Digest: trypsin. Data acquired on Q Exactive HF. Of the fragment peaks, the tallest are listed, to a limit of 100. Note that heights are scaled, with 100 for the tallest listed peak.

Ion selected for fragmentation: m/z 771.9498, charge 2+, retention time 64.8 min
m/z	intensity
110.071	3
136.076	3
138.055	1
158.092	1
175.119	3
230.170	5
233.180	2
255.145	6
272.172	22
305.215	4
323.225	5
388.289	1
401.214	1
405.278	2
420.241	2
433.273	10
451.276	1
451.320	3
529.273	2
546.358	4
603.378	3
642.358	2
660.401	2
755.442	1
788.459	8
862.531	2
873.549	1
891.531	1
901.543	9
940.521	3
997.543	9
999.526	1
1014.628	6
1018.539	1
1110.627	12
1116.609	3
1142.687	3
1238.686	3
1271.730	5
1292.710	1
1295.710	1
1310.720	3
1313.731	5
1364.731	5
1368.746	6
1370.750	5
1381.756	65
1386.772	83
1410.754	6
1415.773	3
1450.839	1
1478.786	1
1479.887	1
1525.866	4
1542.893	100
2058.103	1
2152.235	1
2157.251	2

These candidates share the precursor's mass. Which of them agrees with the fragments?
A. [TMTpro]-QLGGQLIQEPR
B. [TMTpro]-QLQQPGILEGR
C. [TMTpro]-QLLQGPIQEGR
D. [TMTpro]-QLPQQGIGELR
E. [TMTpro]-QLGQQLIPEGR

Which one? A, [TMTpro]-QLGGQLIQEPR. The b and y ions that match come to 18 for A, 5 for B, 5 for C, 5 for D and 7 for E.

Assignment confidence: firm
Matched peaks: 175.12 y1 | 272.17 y2 | 401.21 y3 | 529.27 y4 | 642.36 y5 | 755.44 y6 | 940.52 y8 | 997.54 y9 | 1110.63 y10 | 433.27 b1 | 546.36 b2 | 603.38 b3 | 660.40 b4 | 788.46 b5 | 901.54 b6 | 1014.63 b7 | 1142.69 b8 | 1271.73 b9 | 158.09 y1-17 | 255.15 y2-17 | 405.28 a1 | 873.55 a6 | 1542.89 precursor | 305.22 whole tag